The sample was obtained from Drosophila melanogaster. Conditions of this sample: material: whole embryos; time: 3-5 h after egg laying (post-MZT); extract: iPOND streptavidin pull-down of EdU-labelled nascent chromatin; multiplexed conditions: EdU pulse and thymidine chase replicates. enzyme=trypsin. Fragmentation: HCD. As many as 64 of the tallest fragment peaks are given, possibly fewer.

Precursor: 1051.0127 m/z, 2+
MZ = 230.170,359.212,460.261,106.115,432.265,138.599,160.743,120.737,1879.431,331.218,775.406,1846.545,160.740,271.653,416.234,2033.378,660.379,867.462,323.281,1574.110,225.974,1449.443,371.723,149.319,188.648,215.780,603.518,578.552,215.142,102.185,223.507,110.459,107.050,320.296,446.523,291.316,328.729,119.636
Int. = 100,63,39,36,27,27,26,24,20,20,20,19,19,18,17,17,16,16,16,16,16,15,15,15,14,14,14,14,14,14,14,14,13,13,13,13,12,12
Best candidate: (+229.16)-ETVSEESDQMC(+57.02)LSK(+229.16) (90%)
Molecular formula: C80[13C]8H147N19[15N]2O33S2 | Monoisotopic mass: 2100.0121 Da | Precursor error: -0.6 ppm | Share of listed intensity explained: 35% | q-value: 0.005 | From protein: Eukaryotic translation elongation factor 2 (eEF2, P13060) | Neutral mass: 2100.011 Da | Order not fixed by the main ion series: V3-E5, E6-Q9, M10-K14
Peaks accounted for: 230.170 = cleaved tag, 331.218 = a1+, 359.212 = b1+, 432.265 = a2+, 460.261 = b2+, 775.406 = b5+, 867.462 = y5+